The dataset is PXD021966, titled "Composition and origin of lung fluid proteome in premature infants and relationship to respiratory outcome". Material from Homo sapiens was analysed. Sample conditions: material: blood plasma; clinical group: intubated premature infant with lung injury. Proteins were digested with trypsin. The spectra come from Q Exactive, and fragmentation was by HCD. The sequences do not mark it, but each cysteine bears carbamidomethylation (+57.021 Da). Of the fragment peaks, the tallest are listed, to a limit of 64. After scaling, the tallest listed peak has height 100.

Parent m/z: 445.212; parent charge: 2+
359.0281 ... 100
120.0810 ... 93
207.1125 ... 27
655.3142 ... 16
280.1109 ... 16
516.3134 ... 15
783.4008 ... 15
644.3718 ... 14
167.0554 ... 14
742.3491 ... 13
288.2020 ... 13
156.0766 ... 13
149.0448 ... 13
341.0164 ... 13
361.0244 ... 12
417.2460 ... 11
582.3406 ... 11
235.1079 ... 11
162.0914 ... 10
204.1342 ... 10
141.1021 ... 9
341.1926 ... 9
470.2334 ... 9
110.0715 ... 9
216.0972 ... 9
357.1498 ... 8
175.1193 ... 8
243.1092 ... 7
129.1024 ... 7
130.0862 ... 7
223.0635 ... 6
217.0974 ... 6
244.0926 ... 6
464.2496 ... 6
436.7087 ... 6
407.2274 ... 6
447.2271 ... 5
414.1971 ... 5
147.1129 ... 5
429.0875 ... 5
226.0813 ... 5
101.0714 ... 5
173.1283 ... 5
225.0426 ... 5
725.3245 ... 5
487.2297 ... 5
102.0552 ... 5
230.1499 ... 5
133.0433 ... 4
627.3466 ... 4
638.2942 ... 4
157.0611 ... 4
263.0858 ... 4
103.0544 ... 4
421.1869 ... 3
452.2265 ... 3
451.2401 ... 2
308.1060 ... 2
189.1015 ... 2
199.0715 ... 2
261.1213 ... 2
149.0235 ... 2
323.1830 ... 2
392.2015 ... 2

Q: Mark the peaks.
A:
y(1) 156.08
y(2) 243.11
y(3) 357.15
y(4) 470.23
y(6) 655.31
y(7) 742.35
b(2) 235.11
y(4)-18 452.23
y(6)-17 638.29
y(7)-17 725.32
b(2)-18 217.10
a(2) 207.11
immonium Q 101.07
immonium H 110.07
immonium F 120.08

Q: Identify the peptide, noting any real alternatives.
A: FSGQLNSH
Confidence: 0.99

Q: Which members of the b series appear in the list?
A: b2.

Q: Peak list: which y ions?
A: y1, y2, y3, y4, y6 and y7.